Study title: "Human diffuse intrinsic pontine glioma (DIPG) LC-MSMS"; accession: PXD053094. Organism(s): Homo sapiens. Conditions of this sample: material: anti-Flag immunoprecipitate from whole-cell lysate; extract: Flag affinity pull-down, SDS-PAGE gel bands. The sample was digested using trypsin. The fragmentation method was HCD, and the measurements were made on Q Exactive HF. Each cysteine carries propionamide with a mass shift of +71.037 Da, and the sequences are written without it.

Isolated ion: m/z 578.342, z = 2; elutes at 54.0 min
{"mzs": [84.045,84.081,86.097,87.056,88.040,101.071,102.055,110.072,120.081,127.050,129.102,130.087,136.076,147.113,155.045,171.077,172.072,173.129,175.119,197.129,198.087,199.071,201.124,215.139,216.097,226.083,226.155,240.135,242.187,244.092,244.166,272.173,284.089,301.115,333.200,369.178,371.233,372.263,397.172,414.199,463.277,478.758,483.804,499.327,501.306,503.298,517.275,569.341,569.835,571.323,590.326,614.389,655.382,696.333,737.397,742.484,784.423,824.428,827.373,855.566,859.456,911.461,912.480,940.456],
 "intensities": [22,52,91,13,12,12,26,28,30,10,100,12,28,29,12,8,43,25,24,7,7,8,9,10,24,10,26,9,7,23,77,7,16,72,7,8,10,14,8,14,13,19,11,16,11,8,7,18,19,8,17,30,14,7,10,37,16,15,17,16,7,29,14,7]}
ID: GNEIKLEKPK 0.99
Formula: C51H90N14O16 | Theoretical neutral mass: 1154.6659 Da | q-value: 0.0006 | Protein's organism: Homo sapiens | Neutral mass: 1154.669 Da | Stretches of unproven order: G1-N2
Ions assigned: 129.102 y1-H2O, 86.097 imm L/I, 244.166 y2, 301.115 b3, 84.081 imm K-NH3, 172.072 b2, 742.484 y6, 614.389 y5, 147.113 y1, 102.055 imm E, 226.155 y2-H2O, 216.097 internal NE-CO, 244.092 internal NE, 84.045 imm E-H2O, 569.341 precursor-H2O++, 284.089 b3-NH3, 855.566 y7, 499.327 internal KLEK, 784.423 b7, 655.382 b6, 372.263 y3, 414.199 b4, 87.056 imm N, 130.087 y1-NH3, 155.045 b2-NH3, 501.306 y4, 483.804 y8-H2O++, 226.083 internal NE-H2O, 397.172 b4-NH3, 242.187 internal IK